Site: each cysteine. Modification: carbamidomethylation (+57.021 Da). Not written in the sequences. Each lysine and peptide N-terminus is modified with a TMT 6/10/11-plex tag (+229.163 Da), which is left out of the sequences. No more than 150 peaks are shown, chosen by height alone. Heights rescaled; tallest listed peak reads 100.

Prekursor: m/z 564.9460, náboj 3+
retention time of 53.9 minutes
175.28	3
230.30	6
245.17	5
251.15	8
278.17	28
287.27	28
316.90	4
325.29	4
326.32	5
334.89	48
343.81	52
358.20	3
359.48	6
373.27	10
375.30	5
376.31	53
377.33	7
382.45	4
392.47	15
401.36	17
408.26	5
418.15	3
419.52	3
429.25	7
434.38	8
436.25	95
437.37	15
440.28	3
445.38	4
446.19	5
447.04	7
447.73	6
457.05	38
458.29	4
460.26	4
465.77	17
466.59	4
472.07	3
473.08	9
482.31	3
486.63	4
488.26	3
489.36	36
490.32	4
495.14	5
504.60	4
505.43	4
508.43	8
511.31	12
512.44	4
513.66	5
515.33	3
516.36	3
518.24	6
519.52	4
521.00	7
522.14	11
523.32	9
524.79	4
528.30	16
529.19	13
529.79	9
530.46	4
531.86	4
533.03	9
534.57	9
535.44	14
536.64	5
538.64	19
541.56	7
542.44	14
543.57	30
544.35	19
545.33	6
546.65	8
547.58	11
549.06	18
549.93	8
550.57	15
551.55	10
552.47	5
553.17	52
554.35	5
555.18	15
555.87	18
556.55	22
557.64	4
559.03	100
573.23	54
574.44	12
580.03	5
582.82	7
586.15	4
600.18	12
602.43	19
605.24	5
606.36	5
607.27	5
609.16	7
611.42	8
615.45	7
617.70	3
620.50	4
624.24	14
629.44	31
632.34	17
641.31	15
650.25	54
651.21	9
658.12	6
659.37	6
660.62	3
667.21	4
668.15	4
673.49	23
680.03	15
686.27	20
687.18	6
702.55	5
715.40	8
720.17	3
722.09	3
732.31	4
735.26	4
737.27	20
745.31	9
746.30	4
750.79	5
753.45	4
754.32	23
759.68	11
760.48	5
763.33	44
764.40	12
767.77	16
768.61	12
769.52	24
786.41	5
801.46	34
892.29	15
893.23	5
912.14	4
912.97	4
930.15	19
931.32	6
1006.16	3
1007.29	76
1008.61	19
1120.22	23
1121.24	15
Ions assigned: 334.89 y2, 436.25 y3, 573.23 y4, 287.27 y4++, 686.27 y5, 343.81 y5++, 801.46 y6, 401.36 y6++, 930.15 y7, 465.77 y7++, 522.14 y8++, 434.38 b2, 650.25 b4, 763.33 b5, 892.29 b6, 1007.29 b7, 629.44 b9++, 680.03 b10++, 759.68 b11++, 555.18 y4-H2O, 632.34 b4-H2O, 745.31 b5-H2O, 559.03 precursor-H2O+++, 437.37 y3 isotope, 651.21 b4 isotope, 687.18 y5 isotope, 746.30 b5-H2O isotope, 764.40 b5 isotope, 893.23 b6 isotope, 931.32 y7 isotope
Likeliest peptide: FGESIEDLHTCR
Probability correct: 0.99
Modifications: only the fixed ones
Elemental formula: C69[13C]4H114N19[15N]O24S
Monoisotopic mass: 1691.8140 Da
Mass error: +1.3 ppm
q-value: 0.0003
Taxon: Homo sapiens

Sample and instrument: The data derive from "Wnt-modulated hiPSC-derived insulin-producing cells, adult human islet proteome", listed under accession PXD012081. Sample species: Homo sapiens. Protein digestion was performed with trypsin. Spectra were recorded on Orbitrap Fusion using CID fragmentation. Fragments were measured at unit resolution, so match them within 0.5 m/z.